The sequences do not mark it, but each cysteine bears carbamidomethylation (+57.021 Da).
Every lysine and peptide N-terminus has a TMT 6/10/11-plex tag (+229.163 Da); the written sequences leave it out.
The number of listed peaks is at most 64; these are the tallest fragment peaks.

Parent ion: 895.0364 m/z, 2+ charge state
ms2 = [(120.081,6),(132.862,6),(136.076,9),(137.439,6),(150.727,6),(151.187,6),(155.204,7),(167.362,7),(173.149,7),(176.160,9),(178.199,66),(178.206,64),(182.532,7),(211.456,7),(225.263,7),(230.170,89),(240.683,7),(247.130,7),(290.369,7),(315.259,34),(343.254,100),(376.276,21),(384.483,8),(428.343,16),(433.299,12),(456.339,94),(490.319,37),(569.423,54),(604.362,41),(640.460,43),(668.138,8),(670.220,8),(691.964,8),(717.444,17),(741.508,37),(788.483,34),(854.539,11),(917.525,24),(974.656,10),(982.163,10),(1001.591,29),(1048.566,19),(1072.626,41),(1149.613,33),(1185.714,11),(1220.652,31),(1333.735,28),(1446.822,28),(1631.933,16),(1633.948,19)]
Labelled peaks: y1 = 376.276, y2 = 433.299, y3 = 490.319, y4 = 604.362, y5 = 717.444, y6 = 788.483, y7 = 917.525, y8 = 1048.566, y9 = 1149.613, y10 = 1220.652, y11 = 1333.735, y12 = 1446.822, b1 = 343.254, b2 = 456.339, b3 = 569.423, b4 = 640.460, b5 = 741.508, b7 = 1001.591, b8 = 1072.626, b9 = 1185.714, b6-H2O = 854.539, a1 = 315.259, a2 = 428.343, tag ion = 230.170
First choice: LLLATMEALNGGK
Confidence in the match: 0.99
Elemental formula: C74[13C]8H143N17[15N]2O22S | Monoisotopic mass: 1788.0585 Da | Precursor error: -0.1 ppm | Share of listed intensity explained: 73% | Backbone bonds with an ion: 12 of 12 | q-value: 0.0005 | From protein: Aldehyde dehydrogenase 1A1 (Aldh1a1, P24549) | Residues: 101-113 | Protein's organism: Mus musculus | Residues whose order the peaks leave open: none

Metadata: Organism(s): Mus musculus. Experimental condition: run type: fraction series; material: liver; genotype: Hlcs floxed; time: 24 h fasted; tmt mix: eGFP-injected control and iCre-injected Hlcs liver knockout; fraction: 22. Peptides were produced with trypsin as the protease. Spectra were recorded on Orbitrap Fusion Lumos using HCD fragmentation.